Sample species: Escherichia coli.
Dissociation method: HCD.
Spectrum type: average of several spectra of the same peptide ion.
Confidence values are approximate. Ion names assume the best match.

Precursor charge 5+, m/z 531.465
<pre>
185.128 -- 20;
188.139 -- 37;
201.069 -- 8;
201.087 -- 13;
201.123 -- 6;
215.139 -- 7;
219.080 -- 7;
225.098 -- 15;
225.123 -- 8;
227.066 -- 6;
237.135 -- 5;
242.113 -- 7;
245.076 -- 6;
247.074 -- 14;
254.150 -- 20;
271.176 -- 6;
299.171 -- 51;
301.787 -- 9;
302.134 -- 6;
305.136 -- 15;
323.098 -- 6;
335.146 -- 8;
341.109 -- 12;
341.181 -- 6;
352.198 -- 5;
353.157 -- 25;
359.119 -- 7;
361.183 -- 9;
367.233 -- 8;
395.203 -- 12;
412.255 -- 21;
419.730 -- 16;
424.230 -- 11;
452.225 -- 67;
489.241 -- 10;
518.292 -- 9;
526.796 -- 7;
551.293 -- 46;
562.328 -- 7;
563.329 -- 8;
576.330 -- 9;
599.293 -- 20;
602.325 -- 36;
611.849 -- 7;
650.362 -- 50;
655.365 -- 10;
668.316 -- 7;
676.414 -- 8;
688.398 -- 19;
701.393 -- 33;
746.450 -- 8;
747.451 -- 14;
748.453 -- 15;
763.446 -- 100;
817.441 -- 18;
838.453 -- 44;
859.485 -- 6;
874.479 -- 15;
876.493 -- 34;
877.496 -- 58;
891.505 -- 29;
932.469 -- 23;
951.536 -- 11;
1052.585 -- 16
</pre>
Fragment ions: 225.098 (b2), 299.171 (int(LQG)), 302.134 (int(TAE)), 335.146 (b3-H2O), 341.109 (int(EDN-H2O)), 352.198 (int(TIH)), 353.157 (b3), 359.119 (int(EDN)), 361.183 (y3), 419.730 (y7(2+)), 424.230 (a4), 452.225 (b4), 489.241 (y4), 526.796 (y9(2+)), 576.330 (y10(2+)), 599.293 (b5), 602.325 (y5), 611.849 (y11(2+)), 655.365 (y12(2+)), 668.316 (b6-H2O), 701.393 (y6), 838.453 (y7), 951.536 (y8), 1052.585 (y9)
Possible peptides:
1. HSQVFSTAEDNQSAVTIHVLQGER (secure)
Modified residues: none
Monoisotopic mass: 2652.2892 Da
Bond coverage: 14 of 23